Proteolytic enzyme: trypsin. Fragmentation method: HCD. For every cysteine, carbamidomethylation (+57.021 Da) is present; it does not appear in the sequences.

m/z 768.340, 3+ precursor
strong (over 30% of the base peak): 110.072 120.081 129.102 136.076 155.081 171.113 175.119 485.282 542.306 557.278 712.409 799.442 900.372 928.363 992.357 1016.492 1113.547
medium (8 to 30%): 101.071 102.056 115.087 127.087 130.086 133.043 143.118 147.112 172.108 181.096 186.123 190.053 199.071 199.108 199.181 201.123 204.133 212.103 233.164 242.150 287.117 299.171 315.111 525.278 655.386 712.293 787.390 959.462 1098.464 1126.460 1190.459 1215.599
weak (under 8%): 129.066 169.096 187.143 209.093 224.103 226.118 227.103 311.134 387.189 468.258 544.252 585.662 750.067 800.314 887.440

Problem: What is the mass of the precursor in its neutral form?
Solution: A neutral mass of 2301.998 Da follows from (m/z − 1.00728) × 3.

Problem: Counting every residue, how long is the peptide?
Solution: It has 22 residues.

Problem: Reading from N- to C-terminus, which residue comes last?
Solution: The residue is arginine (R).

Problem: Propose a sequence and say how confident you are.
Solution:
1. (+42.01)-M(+15.99)EERGDSEPTPGCSGLGPGGVR, 0.99

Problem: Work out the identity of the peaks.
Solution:
102.06 immonium E
127.09 internal-PG-CO
133.04 immonium C(cam)
143.12 internal-GL-CO
155.08 internal-PG
171.11 internal-GL
175.12 y1
181.10 internal-PT-H2O
190.05 b1
199.11 internal-PT
209.09 internal-EP-H2O
212.10 internal-GPG
227.10 internal-EP
315.11 internal-PGC
468.26 y5-NH3
485.28 y5
525.28 y6-NH3
542.31 y6
557.28 y12++
655.39 y7
712.29 b6-CH4SO
712.41 y8
799.44 y9
928.36 b8-CH4SO
959.46 y10
992.36 b8
1016.49 y11
1113.55 y12
1126.46 b10-CH4SO
1190.46 b10

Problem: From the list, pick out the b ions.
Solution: b1, b8 and b10.